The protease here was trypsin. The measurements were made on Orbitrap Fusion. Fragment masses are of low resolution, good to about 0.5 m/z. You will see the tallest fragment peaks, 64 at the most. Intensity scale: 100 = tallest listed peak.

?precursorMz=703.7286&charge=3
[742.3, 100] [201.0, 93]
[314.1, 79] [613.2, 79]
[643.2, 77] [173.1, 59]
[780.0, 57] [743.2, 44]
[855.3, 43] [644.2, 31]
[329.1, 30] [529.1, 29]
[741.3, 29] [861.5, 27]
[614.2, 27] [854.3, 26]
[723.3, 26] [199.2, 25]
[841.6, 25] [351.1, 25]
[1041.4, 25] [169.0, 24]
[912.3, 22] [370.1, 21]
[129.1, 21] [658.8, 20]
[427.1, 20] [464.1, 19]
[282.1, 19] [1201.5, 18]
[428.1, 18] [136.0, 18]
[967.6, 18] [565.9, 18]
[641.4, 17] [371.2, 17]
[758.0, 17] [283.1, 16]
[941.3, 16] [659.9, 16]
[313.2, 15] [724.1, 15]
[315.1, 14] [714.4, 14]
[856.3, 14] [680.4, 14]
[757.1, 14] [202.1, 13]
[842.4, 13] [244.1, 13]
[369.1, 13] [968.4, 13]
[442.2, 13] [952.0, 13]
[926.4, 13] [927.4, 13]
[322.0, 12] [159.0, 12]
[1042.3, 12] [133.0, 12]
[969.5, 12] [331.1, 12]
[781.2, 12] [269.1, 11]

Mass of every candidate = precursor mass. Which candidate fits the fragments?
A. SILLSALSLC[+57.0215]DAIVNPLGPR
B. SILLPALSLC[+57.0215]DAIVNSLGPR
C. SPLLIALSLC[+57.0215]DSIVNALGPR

B
Series b and y, matched ions: 6 for A, 18 for B and 8 for C.

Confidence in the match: 99%
Assignments:
329.1: y3
442.2: y4
529.1: y5
643.2: y6
322.0: y6++
742.3: y7
855.3: y8
926.4: y9
1041.4: y10
1201.5: y11
758.0: y14++
201.0: b2
314.1: b3
427.1: b4
173.1: a2
644.2: y6 13C
743.2: y7 13C
856.3: y8 13C
1042.3: y10 13C